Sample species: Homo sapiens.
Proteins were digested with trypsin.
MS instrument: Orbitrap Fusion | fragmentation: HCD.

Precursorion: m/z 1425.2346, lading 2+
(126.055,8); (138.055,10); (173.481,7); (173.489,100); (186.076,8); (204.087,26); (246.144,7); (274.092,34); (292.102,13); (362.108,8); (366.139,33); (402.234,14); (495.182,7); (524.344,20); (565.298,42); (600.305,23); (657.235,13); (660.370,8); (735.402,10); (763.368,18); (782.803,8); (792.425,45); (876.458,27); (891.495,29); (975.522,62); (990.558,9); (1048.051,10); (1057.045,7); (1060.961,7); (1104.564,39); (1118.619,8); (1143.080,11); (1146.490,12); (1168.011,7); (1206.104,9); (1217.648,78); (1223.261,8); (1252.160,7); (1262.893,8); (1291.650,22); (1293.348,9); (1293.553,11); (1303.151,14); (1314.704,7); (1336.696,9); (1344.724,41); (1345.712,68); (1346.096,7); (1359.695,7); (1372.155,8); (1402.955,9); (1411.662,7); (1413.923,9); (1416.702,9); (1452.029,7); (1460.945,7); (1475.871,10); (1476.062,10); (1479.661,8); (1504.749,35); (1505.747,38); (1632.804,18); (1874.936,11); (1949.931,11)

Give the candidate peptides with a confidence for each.
LM(ox)EPIYLVEIQC(cam)PEQVVGGIYGVLN 0.98

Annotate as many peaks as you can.
y2 246.144, y4 402.234, y5 565.298, y7 735.402, y8 792.425, y9 891.495, y10 990.558, y11 1118.619, y13 1344.724, y14 1504.749, y15 1632.804, y17 1874.936, b5 600.305, b6 763.368, b7 876.458, b8 975.522, b9 1104.564, b10 1217.648, b11 1345.712, b12 1505.747, precursor-NH3++ 1416.702